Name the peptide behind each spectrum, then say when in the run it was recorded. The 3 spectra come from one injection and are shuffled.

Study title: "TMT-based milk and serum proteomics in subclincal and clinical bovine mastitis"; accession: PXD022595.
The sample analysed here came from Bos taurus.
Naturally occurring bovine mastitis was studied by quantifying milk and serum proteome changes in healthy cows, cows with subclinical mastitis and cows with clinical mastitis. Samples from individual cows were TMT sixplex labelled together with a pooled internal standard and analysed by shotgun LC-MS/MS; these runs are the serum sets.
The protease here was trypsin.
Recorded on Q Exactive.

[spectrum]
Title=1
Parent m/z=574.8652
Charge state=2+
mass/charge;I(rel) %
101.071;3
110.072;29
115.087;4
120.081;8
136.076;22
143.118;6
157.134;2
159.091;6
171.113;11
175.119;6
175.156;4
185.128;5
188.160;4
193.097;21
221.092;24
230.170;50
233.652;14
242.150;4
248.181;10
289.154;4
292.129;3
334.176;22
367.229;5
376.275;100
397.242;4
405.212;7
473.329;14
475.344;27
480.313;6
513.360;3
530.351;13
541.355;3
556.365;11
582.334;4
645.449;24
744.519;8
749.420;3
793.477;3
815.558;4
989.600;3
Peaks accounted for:
ion	m/z
y1 +K(tmt)	376.275
y2 +V	475.344
y4 +AV	645.449
y5 +V	744.519
y6 +A	815.558
b2 +GY	221.092
b3 +L	334.176
b4 +A	405.212
a2	193.097
int. AV-CO	143.118
int. LA-CO	157.134
int. AV	171.113
int. LA	185.128
int. AVA	242.150
Y immonium	136.076
whole tag	230.170
Leading candidate: GYLAVAVVK(tmt)
Reliability: very high
Not ruled out: none
Elution time: 72.4 minutes

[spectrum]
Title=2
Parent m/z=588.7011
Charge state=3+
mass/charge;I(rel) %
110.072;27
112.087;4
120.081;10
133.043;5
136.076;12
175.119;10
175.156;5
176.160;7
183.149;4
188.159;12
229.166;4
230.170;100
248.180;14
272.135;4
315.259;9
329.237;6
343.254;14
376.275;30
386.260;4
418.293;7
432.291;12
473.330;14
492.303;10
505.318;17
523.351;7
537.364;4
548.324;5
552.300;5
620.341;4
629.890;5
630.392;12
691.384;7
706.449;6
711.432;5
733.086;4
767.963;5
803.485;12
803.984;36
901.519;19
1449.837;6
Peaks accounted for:
ion	m/z
y1 +K(tmt)	376.275
y2 +E	505.318
y3 +D	620.341
y4 +A	691.384
y6 +PL	901.519
y7^2+ +K(tmt)	629.890
b1 +(tmt)-L	343.254
b3^2+ +YK(tmt)	432.291
b5^2+ +PL	537.364
b7^2+ +AD	630.392
a1	315.259
Y immonium	136.076
whole tag	230.170
Leading candidate: (tmt)-LYK(tmt)PLADEK(tmt)
Reliability: very high
Not ruled out: none
Elution time: 67.5 minutes

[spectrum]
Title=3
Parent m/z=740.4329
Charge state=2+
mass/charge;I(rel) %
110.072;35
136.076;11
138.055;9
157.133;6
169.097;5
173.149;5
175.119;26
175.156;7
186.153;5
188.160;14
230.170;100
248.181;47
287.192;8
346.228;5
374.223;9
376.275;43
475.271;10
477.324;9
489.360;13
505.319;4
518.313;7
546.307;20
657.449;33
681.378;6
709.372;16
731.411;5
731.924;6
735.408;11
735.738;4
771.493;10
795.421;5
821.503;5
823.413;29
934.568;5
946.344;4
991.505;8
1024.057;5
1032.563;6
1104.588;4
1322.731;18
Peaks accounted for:
ion	m/z
y1 +K(tmt)	376.275
y2 +L	489.360
y4 +PA	657.449
y5 +N	771.493
b1 +(tmt)-G	287.192
b2 +S	374.223
b3 +T	475.271
b5 +SF	709.372
b6 +N	823.413
b8 +PA	991.505
b9 +L	1104.588
a2	346.228
a5	681.378
a6	795.421
parent-NH3^2+	731.924
whole tag	230.170
Leading candidate: (tmt)-GSTSFNPALK(tmt)
Reliability: very high
Not ruled out: none
Elution time: 60.0 minutes